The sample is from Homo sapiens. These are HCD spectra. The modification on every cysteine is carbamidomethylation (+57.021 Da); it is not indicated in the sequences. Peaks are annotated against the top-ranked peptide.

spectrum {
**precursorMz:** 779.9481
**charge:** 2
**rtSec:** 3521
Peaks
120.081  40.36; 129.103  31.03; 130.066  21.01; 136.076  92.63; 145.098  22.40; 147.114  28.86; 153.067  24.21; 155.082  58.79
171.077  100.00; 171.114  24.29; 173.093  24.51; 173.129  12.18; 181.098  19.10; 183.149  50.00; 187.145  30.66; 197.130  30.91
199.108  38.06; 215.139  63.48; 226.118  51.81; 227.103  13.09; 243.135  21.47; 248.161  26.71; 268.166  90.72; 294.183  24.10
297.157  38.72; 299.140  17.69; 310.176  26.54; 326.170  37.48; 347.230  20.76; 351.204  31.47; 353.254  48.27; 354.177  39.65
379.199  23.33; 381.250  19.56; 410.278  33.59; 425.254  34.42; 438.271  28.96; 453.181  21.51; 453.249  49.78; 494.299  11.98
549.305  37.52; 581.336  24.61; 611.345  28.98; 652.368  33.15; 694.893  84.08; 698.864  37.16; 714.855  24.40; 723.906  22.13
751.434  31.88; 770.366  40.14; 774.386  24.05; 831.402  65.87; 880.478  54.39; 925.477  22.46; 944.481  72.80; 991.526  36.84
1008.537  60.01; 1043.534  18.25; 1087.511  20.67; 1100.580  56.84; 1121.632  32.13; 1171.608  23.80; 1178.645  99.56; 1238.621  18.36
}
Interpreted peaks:
147.114 → y1 +K
248.161 → y2 +T
347.230 → y3 +V
494.299 → y4 +F
581.336 → y5 +S
652.368 → y6 +A
751.434 → y7 +V
880.478 → y8 +E
1008.537 → y9 +Q
1121.632 → y10 +L
1178.645 → y11 +G
694.893 → y13^2 +PL
171.114 → b2 +LG
268.166 → b3 +P
381.250 → b4 +L
438.271 → b5 +G
129.103 → y1-H2O
353.254 → a4
410.278 → a5
120.081 → immonium F
Hits:
#1 LGPLGLQEVASFVTK [0.99]
PTMs: none
Mass error: +3.2 ppm
Explained intensity: 34%
Backbone bonds with an ion: 13 of 14
Protein: Thiamine-triphosphatase (THTPA, Q9BU02)
Protein positions: 110-124
Residues the ladder does not order: L1-G2